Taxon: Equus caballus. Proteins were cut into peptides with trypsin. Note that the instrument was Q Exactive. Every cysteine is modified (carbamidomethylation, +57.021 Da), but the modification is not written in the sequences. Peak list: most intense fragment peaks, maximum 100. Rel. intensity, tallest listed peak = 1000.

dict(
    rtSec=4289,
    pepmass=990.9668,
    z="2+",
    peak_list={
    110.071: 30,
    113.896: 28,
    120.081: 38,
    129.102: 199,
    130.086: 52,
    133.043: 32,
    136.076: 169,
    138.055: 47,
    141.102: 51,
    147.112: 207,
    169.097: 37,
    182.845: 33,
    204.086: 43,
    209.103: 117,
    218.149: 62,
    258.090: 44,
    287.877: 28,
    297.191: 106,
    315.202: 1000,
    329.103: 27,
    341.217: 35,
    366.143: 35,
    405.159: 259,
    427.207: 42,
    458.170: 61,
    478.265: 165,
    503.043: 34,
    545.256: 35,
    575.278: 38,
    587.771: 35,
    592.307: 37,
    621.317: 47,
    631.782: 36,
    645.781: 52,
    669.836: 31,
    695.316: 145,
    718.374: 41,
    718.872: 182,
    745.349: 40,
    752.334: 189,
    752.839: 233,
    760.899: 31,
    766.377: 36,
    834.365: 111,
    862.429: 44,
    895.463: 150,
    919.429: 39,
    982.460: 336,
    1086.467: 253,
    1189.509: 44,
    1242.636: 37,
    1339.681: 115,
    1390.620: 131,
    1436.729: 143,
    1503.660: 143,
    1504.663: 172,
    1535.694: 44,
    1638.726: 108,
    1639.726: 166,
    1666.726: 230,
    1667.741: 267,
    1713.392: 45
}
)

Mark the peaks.
y1 147.112 | y2 218.149 | y3 315.202 | y4 478.265 | y5 592.307 | y8 895.463 | y15(2+) 862.429 | b2 258.090 | b3 405.159 | b6 745.349 | b9 1086.467 | b11(2+) 645.781 | b12(2+) 695.316 | b13 1503.660 | b13(2+) 752.334 | b14 1666.726 | y1-H2O 129.102 | y1-NH3 130.086 | y3-H2O 297.191 | y5-NH3 575.278 | a1 133.043 | a14 1638.726 | p-NH3(2+) 982.460 | PA-CO internal 141.102 | PA internal 169.097 | immonium F 120.081 | immonium Y 136.076 | b13(2+) isotope 752.839 | b13 isotope 1504.663 | a14 isotope 1639.726 | b14 isotope 1667.741

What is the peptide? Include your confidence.
1. CPFPSRPEN[+0.9840]GFVNYPAK (confidence 0.98)

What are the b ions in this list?
b2, b3, b6, b9, b11, b12, b13 and b14.

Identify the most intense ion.
The peak at m/z 315.202 is y3: the last 3 residues (PAK), charge 1+.

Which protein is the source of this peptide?
Beta-2-glycoprotein 1 (APOH, F6Z041), residues 205 to 221.